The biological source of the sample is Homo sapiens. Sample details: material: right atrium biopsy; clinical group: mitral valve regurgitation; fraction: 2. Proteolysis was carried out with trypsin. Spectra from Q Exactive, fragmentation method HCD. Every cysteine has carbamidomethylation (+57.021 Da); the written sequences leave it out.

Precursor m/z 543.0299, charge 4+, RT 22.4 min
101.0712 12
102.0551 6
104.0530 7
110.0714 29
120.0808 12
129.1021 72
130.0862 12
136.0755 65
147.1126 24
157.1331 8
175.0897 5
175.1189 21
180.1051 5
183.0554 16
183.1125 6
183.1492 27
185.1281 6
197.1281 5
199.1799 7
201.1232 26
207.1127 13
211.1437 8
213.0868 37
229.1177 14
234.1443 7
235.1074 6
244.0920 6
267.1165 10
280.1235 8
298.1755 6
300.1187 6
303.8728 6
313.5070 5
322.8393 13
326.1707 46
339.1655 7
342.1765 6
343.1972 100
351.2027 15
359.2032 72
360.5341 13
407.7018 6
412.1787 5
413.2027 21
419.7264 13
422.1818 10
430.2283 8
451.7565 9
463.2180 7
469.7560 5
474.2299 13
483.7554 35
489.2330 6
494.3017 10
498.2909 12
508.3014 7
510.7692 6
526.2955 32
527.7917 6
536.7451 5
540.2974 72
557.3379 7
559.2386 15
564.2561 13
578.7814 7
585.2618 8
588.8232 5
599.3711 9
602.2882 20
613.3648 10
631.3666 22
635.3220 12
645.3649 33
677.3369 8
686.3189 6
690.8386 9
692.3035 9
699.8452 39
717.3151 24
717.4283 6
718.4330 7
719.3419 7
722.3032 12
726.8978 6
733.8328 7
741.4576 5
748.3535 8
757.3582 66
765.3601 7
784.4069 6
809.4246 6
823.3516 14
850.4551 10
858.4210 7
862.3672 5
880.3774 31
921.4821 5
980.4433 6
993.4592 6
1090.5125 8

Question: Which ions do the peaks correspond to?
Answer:
175.1189: y1
359.2032: y3
180.1051: y3++
474.2299: y4
602.2882: y5
717.3151: y6
880.3774: y7
993.4592: y8
1090.5125: y9
419.7264: b6++
483.7554: b7++
322.8393: b7+++
540.2974: b8++
360.5341: b8+++
588.8232: b9++
645.3649: b10++
726.8978: b11++
784.4069: b12++
342.1765: y3-NH3
585.2618: y5-NH3
862.3672: y7-H2O
300.1187: internal DPS
489.2330: internal PIYD
101.0712: Imm-Q
104.0530: Imm-M
110.0714: Imm-H
136.0755: Imm-Y

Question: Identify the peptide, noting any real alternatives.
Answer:
  RRQLM(ox)HQLPIYDQDPSR (0.99)

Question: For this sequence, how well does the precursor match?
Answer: The calculated m/z is 543.0300, so the error is -0.2 ppm.

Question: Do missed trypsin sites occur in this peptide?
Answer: 2, on the C-terminal side of R1 and R2.

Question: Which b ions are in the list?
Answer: b6, b7, b8, b9, b10, b11 and b12.